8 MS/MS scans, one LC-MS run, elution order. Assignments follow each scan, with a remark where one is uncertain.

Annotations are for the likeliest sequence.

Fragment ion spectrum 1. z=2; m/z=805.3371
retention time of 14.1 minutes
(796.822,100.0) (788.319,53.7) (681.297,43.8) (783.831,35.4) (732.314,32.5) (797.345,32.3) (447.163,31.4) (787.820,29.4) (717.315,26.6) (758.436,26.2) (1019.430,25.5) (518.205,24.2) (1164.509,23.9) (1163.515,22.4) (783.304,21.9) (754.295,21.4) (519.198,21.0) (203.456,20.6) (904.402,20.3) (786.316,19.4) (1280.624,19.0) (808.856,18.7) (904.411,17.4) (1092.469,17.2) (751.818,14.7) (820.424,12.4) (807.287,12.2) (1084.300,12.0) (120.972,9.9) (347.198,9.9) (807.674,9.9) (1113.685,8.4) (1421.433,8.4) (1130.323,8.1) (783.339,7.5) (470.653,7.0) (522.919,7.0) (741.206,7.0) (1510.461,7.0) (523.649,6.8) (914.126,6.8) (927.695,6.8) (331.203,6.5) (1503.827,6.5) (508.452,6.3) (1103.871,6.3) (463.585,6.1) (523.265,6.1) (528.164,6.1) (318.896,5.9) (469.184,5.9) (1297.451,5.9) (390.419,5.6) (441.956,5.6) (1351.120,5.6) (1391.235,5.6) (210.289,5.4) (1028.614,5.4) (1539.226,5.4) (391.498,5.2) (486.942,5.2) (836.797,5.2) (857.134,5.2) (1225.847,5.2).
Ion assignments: b4 447.163, b5 518.205, y12-NH3^2+ 681.297, y5 732.314, y6-NH3 786.316, precursor-NH3^2+ 796.822, y7 904.402, y9 1092.469, y10 1163.515, y10 iso1 1164.509
Match: C[Carbamidomethyl]ASQAGMTAY[Phospho]GTRR, probability 70%; alternatively C[Carbamidomethyl]ASQAGMTAYGT[Phospho]RR, probability 20%

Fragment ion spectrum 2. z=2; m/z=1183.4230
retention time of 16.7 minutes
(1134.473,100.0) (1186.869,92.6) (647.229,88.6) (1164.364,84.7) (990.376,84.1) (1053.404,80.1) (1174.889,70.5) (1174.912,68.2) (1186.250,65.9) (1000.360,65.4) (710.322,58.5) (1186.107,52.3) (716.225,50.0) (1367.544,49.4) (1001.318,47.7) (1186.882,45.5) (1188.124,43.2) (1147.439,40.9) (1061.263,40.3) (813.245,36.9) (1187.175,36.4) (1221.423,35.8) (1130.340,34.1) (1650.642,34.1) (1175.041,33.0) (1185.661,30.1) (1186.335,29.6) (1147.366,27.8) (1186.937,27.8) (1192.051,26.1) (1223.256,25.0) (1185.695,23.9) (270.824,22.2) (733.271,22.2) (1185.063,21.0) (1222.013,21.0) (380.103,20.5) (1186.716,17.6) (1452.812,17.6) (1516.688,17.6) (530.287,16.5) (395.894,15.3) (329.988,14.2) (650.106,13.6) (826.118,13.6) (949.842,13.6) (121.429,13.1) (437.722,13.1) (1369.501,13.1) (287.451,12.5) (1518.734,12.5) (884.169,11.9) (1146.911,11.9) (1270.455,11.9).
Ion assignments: y8 710.322, b10 1001.318, precursor-NH3^2+ 1174.912, y19 1650.642
Match: NM[Oxidation]GGPY[Phospho]GGGNY[Phospho]GPGGSGGSGGYGGR, probability 15%; alternatively NM[Oxidation]GGPYGGGNY[Phospho]GPGGS[Phospho]GGSGGYGGR, probability 15%; alternatively NM[Oxidation]GGPY[Phospho]GGGNYGPGGSGGSGGY[Phospho]GGR, probability 10%; alternatively NM[Oxidation]GGPY[Phospho]GGGNYGPGGS[Phospho]GGSGGYGGR, probability 5%

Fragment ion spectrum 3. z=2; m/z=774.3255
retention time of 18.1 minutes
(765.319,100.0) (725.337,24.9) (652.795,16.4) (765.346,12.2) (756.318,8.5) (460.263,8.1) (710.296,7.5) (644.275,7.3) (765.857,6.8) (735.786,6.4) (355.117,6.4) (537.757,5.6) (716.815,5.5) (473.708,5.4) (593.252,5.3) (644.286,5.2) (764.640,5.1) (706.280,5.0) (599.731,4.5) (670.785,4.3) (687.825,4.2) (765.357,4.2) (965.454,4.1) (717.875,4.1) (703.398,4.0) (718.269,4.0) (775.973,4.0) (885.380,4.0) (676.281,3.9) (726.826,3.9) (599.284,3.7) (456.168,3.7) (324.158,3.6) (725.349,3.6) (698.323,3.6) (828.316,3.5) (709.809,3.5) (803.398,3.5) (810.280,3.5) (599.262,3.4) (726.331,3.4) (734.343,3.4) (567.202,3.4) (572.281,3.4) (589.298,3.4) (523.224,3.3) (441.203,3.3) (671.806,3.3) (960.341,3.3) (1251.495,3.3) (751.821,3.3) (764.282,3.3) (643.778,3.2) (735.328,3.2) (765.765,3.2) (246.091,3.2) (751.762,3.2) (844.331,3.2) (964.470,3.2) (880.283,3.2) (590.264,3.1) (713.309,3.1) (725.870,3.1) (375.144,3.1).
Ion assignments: b4-H2O 456.168, y3 460.263, y4-NH3 572.281, y4 589.298, y9-NH3^2+ 643.778, y10^2+ 709.809, precursor-H3PO4^2+ 725.337, precursor-H2O^2+ 765.319
Match: EDQTEY[Phospho]LEERR, probability 80%; alternatively EDQT[Phospho]EYLEERR, probability 10%

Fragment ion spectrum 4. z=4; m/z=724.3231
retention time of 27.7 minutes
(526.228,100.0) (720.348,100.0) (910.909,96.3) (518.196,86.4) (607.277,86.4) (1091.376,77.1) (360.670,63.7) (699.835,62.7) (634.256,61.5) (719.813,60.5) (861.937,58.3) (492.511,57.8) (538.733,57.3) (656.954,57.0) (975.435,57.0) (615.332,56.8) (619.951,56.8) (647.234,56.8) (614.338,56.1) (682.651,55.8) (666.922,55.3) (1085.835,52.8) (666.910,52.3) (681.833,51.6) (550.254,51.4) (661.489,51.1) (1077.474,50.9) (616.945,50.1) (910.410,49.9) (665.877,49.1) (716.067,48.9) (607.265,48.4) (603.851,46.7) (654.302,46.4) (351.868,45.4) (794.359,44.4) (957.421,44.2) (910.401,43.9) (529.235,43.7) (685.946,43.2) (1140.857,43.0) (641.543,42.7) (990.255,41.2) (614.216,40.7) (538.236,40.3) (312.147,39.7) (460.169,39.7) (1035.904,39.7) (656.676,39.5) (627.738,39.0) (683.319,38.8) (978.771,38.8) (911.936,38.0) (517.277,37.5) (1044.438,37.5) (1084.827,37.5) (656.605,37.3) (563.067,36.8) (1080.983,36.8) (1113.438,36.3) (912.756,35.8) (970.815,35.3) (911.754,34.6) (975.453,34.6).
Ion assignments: b6^2+ 312.147, b7^2+ 360.670, b5 526.228, b10-H2O^2+ 529.235, b10^2+ 538.236, y16^3+ 607.277, precursor-H3PO4^4+ 699.835, precursor-H2O^4+ 719.813, y16^2+ 910.410, y16^2+ iso1 910.909
Match: SEHTAPPPEEPTDKS[Phospho]PEAEDPLGVER, probability 40%

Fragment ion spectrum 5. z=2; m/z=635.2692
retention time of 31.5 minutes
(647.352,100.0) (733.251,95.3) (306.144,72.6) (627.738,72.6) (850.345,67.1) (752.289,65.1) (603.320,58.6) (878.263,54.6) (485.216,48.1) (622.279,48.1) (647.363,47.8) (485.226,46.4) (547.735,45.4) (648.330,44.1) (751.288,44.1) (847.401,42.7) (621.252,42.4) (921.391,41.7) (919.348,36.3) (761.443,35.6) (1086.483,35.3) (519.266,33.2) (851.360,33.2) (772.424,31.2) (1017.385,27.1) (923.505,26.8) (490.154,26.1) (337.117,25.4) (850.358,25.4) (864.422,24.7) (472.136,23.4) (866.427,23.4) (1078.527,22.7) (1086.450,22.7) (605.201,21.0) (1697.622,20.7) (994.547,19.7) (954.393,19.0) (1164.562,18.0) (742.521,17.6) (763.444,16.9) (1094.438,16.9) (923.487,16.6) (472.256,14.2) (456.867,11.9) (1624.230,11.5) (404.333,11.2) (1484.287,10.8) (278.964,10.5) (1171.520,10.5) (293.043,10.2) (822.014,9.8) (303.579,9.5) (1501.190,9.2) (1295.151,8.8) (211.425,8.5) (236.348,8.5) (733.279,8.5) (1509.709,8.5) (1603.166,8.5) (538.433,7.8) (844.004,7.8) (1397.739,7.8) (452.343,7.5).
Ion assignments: b5 519.266, y5-H2O 733.279, y5 751.288, y6 850.345, y7 921.391
Match: ANYAVDAY[Phospho]FR, probability 90%
Error: +0.9 ppm

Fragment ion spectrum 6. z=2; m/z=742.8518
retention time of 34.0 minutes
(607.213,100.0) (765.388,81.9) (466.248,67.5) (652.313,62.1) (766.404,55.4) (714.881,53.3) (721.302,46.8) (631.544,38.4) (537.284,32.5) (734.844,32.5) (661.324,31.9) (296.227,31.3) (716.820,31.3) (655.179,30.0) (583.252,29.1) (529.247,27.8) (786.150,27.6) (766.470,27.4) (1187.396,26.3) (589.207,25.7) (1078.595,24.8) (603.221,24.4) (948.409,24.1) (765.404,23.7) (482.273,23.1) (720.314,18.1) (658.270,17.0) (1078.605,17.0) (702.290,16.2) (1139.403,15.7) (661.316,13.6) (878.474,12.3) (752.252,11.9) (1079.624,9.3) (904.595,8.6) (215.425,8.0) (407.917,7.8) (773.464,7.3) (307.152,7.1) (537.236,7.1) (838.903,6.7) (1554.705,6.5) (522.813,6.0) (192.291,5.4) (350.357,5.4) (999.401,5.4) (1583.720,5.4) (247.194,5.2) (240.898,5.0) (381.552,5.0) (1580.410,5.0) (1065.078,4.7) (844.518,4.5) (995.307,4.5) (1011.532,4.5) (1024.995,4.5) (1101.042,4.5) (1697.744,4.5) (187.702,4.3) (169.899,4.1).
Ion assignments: y4 466.248, y5 537.284, b4-H2O 589.207, b4 607.213, y6 652.313, y11^2+ 661.316, b5-H2O 702.290, b5 720.314, y7 765.404, y8 878.474, b7 948.409, y10 1078.605
Match: YY[Phospho]VTIIDAPGHR, probability 95%
Error: +2.0 ppm

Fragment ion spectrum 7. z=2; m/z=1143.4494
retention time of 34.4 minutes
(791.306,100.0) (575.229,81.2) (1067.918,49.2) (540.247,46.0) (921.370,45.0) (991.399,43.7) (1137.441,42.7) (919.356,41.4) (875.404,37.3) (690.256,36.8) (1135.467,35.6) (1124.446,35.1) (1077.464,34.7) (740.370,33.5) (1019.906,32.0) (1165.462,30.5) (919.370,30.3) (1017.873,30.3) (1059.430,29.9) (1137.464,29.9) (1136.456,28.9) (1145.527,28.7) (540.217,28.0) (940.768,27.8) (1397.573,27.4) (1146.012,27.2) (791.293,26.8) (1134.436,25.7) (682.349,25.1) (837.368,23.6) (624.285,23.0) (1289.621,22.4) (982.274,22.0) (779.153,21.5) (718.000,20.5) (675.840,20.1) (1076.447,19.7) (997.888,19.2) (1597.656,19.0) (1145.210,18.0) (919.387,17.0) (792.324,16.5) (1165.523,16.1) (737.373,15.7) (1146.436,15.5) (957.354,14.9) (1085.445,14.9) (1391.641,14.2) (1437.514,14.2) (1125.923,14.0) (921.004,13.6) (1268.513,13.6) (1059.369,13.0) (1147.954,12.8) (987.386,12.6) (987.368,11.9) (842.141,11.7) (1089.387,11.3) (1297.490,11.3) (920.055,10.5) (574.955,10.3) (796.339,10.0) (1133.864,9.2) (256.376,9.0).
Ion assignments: y5 575.229, y6 690.256, y7 791.306, y8 919.370, b18^2+ 1019.906, b19-H2O^2+ 1067.918, precursor-H2O^2+ 1134.436, a10 1137.464, b10 1165.462
Match: GHLDAELDAY[Phospho]MAQTDPETND, probability 90%
Error: +0.5 ppm

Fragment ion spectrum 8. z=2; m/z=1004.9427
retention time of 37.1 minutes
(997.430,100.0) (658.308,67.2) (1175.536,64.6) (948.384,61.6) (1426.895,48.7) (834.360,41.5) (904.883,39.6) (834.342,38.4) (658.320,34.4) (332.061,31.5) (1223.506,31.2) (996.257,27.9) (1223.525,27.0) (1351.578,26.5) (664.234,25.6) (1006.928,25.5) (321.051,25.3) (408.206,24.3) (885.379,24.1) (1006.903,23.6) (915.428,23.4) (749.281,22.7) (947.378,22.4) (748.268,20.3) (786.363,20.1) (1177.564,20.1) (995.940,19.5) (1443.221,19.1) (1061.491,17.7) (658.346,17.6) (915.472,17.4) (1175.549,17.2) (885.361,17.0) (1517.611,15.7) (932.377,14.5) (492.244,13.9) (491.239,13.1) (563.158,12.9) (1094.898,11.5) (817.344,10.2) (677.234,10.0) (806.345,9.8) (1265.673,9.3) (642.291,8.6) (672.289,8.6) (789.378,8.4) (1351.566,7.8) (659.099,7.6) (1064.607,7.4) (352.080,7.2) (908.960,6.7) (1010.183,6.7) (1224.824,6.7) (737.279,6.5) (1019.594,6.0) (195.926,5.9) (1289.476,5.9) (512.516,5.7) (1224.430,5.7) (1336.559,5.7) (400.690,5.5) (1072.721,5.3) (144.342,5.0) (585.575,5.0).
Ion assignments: b5 492.244, y6 658.320, y7 786.363, a7 806.345, b7 834.342, y15^2+ 904.883, b8 948.384, precursor-H2O^2+ 995.940, y9 1061.491, y10 1175.549, b10 1223.506, b11 1351.566
Match: SLGYAY[Phospho]VNFQQPADAER, probability 85%
Error: -1.0 ppm

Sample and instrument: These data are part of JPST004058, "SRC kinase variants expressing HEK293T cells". Species of origin: Homo sapiens. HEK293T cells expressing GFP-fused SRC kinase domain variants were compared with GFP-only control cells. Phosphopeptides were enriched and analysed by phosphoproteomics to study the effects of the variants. Recorded for this sample: strain: HEK293T; material: cell lysate; extract: TiO2 phosphopeptide enrichment. The protease here was trypsin.